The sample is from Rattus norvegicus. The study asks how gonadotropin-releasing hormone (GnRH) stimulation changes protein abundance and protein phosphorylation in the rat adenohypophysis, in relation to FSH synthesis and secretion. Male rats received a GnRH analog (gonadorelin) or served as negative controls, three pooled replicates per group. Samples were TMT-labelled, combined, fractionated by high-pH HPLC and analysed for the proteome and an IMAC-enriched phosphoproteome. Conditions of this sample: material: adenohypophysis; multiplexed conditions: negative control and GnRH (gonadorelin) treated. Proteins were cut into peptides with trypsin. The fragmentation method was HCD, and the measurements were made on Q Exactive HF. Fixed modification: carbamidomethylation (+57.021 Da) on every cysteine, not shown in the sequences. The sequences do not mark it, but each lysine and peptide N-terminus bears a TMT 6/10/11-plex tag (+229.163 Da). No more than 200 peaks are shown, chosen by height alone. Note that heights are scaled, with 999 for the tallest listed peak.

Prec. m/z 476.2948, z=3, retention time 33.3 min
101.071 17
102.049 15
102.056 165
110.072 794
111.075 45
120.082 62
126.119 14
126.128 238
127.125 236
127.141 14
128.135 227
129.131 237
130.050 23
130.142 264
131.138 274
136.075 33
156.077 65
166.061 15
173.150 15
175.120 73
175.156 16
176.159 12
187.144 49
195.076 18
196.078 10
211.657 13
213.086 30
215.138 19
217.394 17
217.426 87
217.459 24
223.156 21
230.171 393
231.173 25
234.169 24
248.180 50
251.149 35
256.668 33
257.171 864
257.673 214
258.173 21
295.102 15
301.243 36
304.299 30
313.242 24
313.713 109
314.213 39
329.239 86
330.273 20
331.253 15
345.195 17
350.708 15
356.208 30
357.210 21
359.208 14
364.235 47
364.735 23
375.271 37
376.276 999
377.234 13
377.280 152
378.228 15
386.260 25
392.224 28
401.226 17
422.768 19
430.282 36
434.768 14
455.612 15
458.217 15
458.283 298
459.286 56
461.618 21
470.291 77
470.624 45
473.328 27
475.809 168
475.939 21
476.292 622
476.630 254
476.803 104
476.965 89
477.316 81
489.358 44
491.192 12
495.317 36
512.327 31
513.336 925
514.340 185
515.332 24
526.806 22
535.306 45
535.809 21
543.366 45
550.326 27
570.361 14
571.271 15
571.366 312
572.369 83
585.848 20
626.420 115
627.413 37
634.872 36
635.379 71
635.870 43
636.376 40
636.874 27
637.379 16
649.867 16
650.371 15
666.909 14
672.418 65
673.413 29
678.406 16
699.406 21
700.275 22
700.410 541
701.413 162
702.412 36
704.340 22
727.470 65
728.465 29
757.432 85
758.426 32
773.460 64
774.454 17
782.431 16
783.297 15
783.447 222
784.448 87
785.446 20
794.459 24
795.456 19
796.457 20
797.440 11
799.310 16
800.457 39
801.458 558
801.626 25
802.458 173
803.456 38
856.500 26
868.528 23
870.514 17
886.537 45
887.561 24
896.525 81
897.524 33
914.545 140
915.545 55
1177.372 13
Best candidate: VELETLHK (99%)
Modifications: only the fixed ones; Precursor error: +2.0 ppm; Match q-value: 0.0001; Organism: Rattus norvegicus; Stretches of unproven order: none
Interpreted peaks: 376.28 -> y(1), 513.34 -> y(2), 257.17 -> y(2) 2+, 110.07 -> imm(H), 476.29 -> precursor 3+, 801.46 -> b(5), 700.41 -> b(4), 230.17 -> tag ion, 571.37 -> b(3), 458.28 -> b(2), 131.14 -> reporter ion, 130.14 -> reporter ion, 476.63 -> precursor 3+ 13C, 126.13 -> reporter ion, 129.13 -> reporter ion, 127.13 -> reporter ion, 128.14 -> reporter ion, 783.45 -> b(5)-H2O, 257.67 -> y(2) 2+ 13C, 514.34 -> y(2) 13C, 802.46 -> b(5) 13C, 102.06 -> imm(E), 701.41 -> b(4) 13C, 377.28 -> y(1) 13C, 914.55 -> b(6), 626.42 -> y(3), 313.71 -> y(3) 2+, 476.97 -> precursor 3+ 13C2, 784.45 -> b(5)-H2O 13C, 329.24 -> b(1), 572.37 -> b(3) 13C, 896.53 -> b(6)-H2O, 470.29 -> precursor-H2O 3+, 672.42 -> a(4), 727.47 -> y(4), 773.46 -> a(5), 459.29 -> b(2) 13C, 915.55 -> b(6) 13C, 187.14 -> internal TL-CO, 364.24 -> y(4) 2+, 470.62 -> precursor-H2O 3+ 13C, 543.37 -> a(3), 111.08 -> imm(H) 13C, 314.21 -> y(3) 2+ 13C, 803.46 -> b(5) 13C2, 430.28 -> a(2), 702.41 -> b(4) 13C2, 301.24 -> a(1), 251.15 -> internal LH, 897.52 -> b(6)-H2O 13C, 231.17 -> tag ion 13C, 364.74 -> y(4) 2+ 13C, 223.16 -> internal LH-CO, 258.17 -> y(2) 2+ 13C2, 785.45 -> b(5)-H2O 13C2, 215.14 -> internal TL, 126.12 -> reporter ion